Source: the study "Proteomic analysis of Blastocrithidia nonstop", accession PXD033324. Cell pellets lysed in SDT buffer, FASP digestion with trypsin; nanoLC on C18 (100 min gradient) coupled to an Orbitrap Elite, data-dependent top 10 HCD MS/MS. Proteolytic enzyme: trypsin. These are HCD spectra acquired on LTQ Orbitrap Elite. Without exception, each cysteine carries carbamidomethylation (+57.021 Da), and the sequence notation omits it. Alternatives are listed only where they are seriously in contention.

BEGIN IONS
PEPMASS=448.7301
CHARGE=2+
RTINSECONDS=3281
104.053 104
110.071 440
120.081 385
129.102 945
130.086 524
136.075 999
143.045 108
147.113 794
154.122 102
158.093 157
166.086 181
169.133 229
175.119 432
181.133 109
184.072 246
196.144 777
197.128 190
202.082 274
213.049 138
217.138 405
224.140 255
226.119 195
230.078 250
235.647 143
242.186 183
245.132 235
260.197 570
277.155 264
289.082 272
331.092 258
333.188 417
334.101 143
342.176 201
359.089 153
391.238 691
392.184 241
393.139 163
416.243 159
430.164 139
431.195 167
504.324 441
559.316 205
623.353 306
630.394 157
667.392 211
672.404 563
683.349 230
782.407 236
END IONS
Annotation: {"104.053": "immonium M", "129.102": "y1-H2O", "130.086": "y1-NH3", "136.075": "immonium Y", "147.113": "y1", "202.082": "a2", "213.049": "b2-NH3", "230.078": "b2", "242.186": "y2-H2O", "260.197": "y2", "391.238": "y3", "392.184": "internal-DYI", "393.139": "b3", "504.324": "y4", "667.392": "y5", "782.407": "y6"}
Match: NDYIMLK (confidence 99%)
PTMs: none | Elemental formula: C40H65N9O12S | Calculated mass: 895.4473 Da | Backbone bonds with an ion: 6 of 6 | Observed mass: 895.446 Da | Order not shown by the fragments: none